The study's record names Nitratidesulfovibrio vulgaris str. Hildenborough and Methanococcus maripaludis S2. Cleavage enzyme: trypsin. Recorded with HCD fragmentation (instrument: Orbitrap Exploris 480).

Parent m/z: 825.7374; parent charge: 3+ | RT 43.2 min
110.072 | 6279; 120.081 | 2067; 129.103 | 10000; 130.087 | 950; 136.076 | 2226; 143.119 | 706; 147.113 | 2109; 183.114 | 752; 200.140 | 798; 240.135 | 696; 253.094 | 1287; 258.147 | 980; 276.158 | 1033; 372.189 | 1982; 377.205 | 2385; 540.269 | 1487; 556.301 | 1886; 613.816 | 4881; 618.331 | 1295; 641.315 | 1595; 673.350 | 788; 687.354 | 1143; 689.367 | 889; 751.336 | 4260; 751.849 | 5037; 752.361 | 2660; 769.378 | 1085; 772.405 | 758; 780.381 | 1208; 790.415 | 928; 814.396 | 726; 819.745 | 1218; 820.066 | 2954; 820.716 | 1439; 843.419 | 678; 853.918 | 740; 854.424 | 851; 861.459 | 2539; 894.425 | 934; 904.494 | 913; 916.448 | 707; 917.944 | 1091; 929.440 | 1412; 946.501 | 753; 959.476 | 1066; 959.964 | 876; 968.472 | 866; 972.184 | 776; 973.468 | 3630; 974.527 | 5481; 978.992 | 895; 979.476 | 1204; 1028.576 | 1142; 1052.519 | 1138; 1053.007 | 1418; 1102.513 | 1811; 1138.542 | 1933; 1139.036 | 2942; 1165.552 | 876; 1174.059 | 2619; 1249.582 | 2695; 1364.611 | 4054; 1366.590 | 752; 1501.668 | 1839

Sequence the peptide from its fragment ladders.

Precursor neutral mass is 2474.190 Da (m/z 825.7374, charge state 3+).

From a start of water plus a proton (19.018), the y ions read from the C-terminal end:
y1 147.113: +128.095 = K
y2 276.158: +129.045 = E
y3 377.205: +101.047 = T
y4 540.269: +163.064 = Y
y5 641.315: +101.046 = T
y6 769.378: +128.063 = Q
y7 916.448: +147.070 = F
y8 973.468: +57.020 = G
y9 1102.513: +129.045 = E
y10 1249.582: +147.069 = F
y11 1364.611: +115.029 = D
y12 1501.668: +137.057 = H
Last y ion to MH+: 973.53 = a gap of unknown composition

b-ion series, N-terminus onward, starting at 1.007 (a proton):
b2 200.140: +199.133 = perhaps A + K (order unknown)
b4 372.189: +172.049 = perhaps D + G (order unknown)
b6 618.331: +246.142 = perhaps F + V (order unknown)
b7 689.367: +71.036 = A
b8 790.415: +101.048 = T
b9 861.459: +71.044 = A
b10 974.527: +113.068 = L/I

Reading, N- to C-terminus: <gap 199.133><gap 172.049><gap 246.142>ATALHDFEGFQTYTEK (unresolved stretches are given as masses). Any L could be I.

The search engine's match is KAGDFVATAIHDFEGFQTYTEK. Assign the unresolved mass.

KA weighs 199.132, for the gap of 199.133.
GD weighs 172.048, for the gap of 172.049.
FV weighs 246.137, for the gap of 246.142.
Peptide mass: 2474.175 Da (calculated).

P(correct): 99%
Peak identities: 147.113 y(1); 276.158 y(2); 377.205 y(3); 540.269 y(4); 641.315 y(5); 769.378 y(6); 916.448 y(7); 973.468 y(8); 1102.513 y(9); 1249.582 y(10); 1364.611 y(11); 1501.668 y(12); 751.336 y(12)++; 929.440 y(16)++; 1052.519 y(18)++; 1138.542 y(20)++; 1174.059 y(21)++; 200.140 b(2); 372.189 b(4); 618.331 b(6); 689.367 b(7); 790.415 b(8); 861.459 b(9); 974.527 b(10); 556.301 b(11)++; 613.816 b(12)++; 687.354 b(13)++; 780.381 b(15)++; 853.918 b(16)++; 917.944 b(17)++; 968.472 b(18)++; 129.103 y(1)-H2O; 130.087 y(1)-NH3; 258.147 y(2)-H2O; 752.361 y(6)-NH3; 1165.552 y(21)-NH3++; 183.114 b(2)-NH3; 240.135 b(3)-NH3; 772.405 b(8)-H2O; 959.476 b(18)-H2O++; 959.964 b(18)-NH3++; 819.745 precursor-H2O+++; 820.066 precursor-NH3+++; 253.094 internal HD; 110.072 imm H; 120.081 imm F; 136.076 imm Y; 854.424 b(16)++ isotope; 1139.036 y(20)++ isotope